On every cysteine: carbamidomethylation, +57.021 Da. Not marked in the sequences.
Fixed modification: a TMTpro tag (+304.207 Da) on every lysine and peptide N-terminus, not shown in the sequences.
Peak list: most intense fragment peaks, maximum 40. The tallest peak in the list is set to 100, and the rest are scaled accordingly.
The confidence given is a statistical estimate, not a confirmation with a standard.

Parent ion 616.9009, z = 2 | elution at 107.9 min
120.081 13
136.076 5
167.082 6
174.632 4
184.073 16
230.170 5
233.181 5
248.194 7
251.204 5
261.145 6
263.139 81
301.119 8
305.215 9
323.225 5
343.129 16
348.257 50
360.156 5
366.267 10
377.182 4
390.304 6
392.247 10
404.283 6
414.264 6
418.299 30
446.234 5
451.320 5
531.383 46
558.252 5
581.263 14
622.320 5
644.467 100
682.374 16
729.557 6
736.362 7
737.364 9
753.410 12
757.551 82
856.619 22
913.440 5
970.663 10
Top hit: LLLLVNPF (confidence 99%)
Modifications: only the fixed ones
Formula: C55[13C]7H102N10[15N]2O13
Precursor mass error: +0.6 ppm
Matched intensity: 62%
Backbone bonds with an ion: 6 of 7
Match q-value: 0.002
Protein match: sphingosine kinase (Sphk2, A6JB73)
Species: Rattus norvegicus
Measured neutral mass: 1231.787 Da
Peptide ends: one end was not made by the enzyme
Order not fixed by the main ion series: P7-F8
Assigned peaks:
- immonium F, 120.081
- y2, 263.139
- tag ion, 305.215
- y3-NH3, 360.156
- y3, 377.182
- a1, 390.304
- b1, 418.299
- b2, 531.383
- b3, 644.467
- a4, 729.557
- b4, 757.551
- b5, 856.619
- b6, 970.663

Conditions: Organism: Rattus norvegicus. Sample conditions: material: hippocampus; time: aged (70 weeks old at start); tmt mix: ethanol gavage and water gavage rats; fraction: 7. Digest: trypsin. The peptides were measured on Q Exactive HF.